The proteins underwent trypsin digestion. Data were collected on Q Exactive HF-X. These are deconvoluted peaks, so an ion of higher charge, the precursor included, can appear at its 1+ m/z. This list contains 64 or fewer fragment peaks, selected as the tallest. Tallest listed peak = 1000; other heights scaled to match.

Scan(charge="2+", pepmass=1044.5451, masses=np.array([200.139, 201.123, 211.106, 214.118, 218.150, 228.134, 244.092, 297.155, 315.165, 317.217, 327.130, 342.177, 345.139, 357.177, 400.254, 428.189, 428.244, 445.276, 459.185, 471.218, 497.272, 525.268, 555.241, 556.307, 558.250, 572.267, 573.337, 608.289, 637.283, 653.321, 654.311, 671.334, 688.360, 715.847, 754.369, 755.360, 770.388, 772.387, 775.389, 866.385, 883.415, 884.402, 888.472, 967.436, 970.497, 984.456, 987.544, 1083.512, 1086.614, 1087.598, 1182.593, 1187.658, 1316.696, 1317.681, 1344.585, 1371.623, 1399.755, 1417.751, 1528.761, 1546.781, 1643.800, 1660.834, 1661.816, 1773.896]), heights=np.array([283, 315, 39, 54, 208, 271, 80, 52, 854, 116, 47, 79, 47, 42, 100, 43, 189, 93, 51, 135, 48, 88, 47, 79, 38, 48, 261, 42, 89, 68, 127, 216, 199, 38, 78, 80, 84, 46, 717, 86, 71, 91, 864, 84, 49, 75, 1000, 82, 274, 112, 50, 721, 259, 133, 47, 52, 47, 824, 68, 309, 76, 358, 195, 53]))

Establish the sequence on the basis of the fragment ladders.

The 2+ precursor at m/z 1044.5451 corresponds to a neutral mass of 2087.076 Da.

y ladder as read from the C-terminus, with water plus a proton (19.018) as the base:
y2 218.150: +199.132 = possibly A + K (order not shown)
y3 317.217: +99.067 = V
y4 445.276: +128.059 = Q
y5 573.337: +128.061 = Q
y6 688.360: +115.023 = D
y7 775.389: +87.029 = S
y8 888.472: +113.083 = L/I
y9 987.544: +99.072 = V
y10 1086.614: +99.070 = V
y11 1187.658: +101.044 = T
y12 1316.696: +129.038 = E
y13 1417.751: +101.055 = T
y14 1546.781: +129.030 = E
y15 1660.834: +114.053 = N
Last y ion to whole peptide (MH+): 427.25 = an open gap

b ladder, read from the N-terminal end, beginning with a proton (1.007):
b2 201.123: +200.116 = possibly L/I + S, or T + V (order not shown)
b3 315.165: +114.042 = N
b4 428.244: +113.079 = L/I
b6 671.334: +243.090 = possibly D + Q, or E + N, or G + W (order not shown)
b7 772.387: +101.053 = T
b 1643.800: +871.413 = an open gap

Partial sequence: [200.116]NLNETETVVLSDQQV[199.132]. L is written for L/I.

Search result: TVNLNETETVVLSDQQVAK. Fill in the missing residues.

200.116 Da is TV, whose residues add up to 200.116.
199.132 Da is AK, whose residues add up to 199.132.
The whole peptide comes to 2087.075 Da, against 2087.076 measured.

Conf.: confident, 99%
Peak labels: 200.139 is y2-H2O, 201.123 is b2, 214.118 is internal VN, 218.150 is y2, 228.134 is internal NL, 244.092 is internal NE, 297.155 is b3-H2O, 315.165 is b3, 317.217 is y3, 327.130 is internal NET-H2O, 342.177 is internal NLN, 345.139 is internal NET, 357.177 is internal LNE, 400.254 is a4, 428.244 is b4, 445.276 is y4, 459.185 is internal SDQQ, 471.218 is internal NLNE, 525.268 is b5-NH3, 556.307 is y5-NH3, 573.337 is y5, 653.321 is b6-H2O, 654.311 is b6-NH3, 671.334 is b6, 688.360 is y6, 754.369 is b7-H2O, 755.360 is b7-NH3, 772.387 is b7, 775.389 is y7, 883.415 is b8-H2O, 884.402 is b8-NH3, 888.472 is y8, 984.456 is b9-H2O, 987.544 is y9, 1083.512 is b10-H2O, 1086.614 is y10, 1182.593 is b11-H2O, 1187.658 is y11, 1316.696 is y12, 1399.755 is y13-H2O, 1417.751 is y13, 1528.761 is y14-H2O, 1546.781 is y14, 1643.800 is b15, 1660.834 is y15, 1773.896 is y16